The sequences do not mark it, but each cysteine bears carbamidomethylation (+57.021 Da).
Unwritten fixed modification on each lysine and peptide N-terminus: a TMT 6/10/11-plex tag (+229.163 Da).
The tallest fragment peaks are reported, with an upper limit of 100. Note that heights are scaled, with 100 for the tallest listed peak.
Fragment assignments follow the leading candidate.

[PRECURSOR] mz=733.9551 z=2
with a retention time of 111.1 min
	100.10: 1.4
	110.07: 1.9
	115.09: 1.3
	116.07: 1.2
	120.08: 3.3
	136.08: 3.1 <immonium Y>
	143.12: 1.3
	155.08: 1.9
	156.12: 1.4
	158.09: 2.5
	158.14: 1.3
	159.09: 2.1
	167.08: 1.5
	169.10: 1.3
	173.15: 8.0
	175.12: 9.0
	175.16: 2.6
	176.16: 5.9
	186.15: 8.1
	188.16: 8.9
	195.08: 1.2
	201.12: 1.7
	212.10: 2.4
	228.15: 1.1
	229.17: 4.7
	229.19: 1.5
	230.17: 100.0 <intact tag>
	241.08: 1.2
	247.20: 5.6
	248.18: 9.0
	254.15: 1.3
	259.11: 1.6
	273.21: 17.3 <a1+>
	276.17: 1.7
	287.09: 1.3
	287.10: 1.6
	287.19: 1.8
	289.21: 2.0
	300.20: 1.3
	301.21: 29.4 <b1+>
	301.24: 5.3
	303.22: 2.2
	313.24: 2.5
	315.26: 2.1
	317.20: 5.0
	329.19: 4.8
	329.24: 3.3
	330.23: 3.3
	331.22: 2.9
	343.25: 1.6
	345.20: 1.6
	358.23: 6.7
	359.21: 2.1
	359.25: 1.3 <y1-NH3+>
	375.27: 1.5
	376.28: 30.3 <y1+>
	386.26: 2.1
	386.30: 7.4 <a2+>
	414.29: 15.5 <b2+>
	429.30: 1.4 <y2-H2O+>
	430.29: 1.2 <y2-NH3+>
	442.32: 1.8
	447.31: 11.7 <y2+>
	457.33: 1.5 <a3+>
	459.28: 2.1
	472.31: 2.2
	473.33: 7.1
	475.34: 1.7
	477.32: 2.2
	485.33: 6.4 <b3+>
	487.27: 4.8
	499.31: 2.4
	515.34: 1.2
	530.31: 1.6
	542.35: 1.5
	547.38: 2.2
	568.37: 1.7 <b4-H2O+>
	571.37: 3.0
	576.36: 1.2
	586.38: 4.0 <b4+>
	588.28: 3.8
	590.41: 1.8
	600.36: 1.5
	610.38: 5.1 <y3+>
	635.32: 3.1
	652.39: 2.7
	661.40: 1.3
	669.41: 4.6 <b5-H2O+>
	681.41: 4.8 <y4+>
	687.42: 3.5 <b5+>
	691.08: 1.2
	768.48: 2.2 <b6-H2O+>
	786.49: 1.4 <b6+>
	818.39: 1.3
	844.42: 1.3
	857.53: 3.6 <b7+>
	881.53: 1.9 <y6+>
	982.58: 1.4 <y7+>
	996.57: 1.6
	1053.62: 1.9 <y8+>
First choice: AIATTVAYAK (99%)
Modified residues: only the fixed ones | Formula: C62[13C]8H117N13[15N]2O18 | Precursor error: +3.2 ppm | Intensity explained: 56% | Cleavages seen: 9 of 9 | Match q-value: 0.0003 | Stretches of unproven order: none

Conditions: Cleaved with trypsin. Peptides were fragmented with HCD and the spectra were recorded on Q Exactive HF.